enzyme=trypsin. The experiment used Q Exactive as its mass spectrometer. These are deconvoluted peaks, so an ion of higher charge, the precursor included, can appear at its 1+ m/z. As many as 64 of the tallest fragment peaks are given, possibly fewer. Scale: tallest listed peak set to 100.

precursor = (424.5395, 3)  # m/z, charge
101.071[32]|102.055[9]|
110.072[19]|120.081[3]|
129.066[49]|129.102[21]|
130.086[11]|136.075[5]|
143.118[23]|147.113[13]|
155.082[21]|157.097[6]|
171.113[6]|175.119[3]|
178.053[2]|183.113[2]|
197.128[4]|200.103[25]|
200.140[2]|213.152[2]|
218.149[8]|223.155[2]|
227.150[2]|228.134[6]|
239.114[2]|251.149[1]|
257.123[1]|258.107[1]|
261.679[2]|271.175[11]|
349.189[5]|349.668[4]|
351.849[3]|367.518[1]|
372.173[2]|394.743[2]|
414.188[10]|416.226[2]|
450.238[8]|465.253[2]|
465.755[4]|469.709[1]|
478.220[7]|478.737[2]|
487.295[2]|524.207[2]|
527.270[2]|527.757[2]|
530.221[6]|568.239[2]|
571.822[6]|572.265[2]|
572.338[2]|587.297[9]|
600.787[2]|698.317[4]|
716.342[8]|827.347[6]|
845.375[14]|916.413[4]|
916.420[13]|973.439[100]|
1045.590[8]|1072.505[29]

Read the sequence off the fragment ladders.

With a charge of 3+, the precursor at m/z 424.5395 amounts to 1270.597 Da as a neutral molecule.

y fragments, read from the C-terminus, starting with one water and one proton (19.018):
y1 147.113: +128.095 = K
y2 218.149: +71.036 = A
y3 349.189: +131.040 = M
y4 450.238: +101.049 = T
y5 587.297: +137.059 = H
y6 716.342: +129.045 = E
y7 845.375: +129.033 = E
y8 916.420: +71.045 = A
y9 973.439: +57.019 = G
y10 1072.505: +99.066 = V
Gap from the last y ion to MH+: 199.10 = a gap (could be A + Q, in either order)

b ladder, starting at 1.007 for a proton, read from the N-terminus:
b 129.066: +128.059 = a gap (could be Q, or A + G, in either order)
b 200.103: +71.037 = A

Sequence with mass gaps: [gap 128.059]AVGAEEHTMAK.

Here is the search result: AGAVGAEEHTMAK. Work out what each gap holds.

AG accounts for the 128.059 gap (calc. 128.059).
Total: 1270.598 Da calculated, 1270.597 Da from the precursor.

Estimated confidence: 99%
Matched peaks: a(2) at 101.071, immonium E at 102.055, immonium H at 110.072, b(2) at 129.066, y(1)-H2O at 129.102, y(1)-NH3 at 130.086, AV-CO internal at 143.118, y(1) at 147.113, VG internal at 157.097, AV internal at 171.113, b(3) at 200.103, y(2)-H2O at 200.140, y(2) at 218.149, GAV internal at 228.134, HT internal at 239.114, GAE internal at 258.107, y(3) at 349.189, y(6)-H2O^2 at 349.668, y(7)-H2O^2 at 414.188, y(4) at 450.238, y(9)-H2O^2 at 478.220, y(10)-H2O^2 at 527.757, y(5) at 587.297, y(12)^2 at 600.787, y(6) at 716.342, y(7) at 845.375, y(8) at 916.420, y(9) at 973.439, y(10) at 1072.505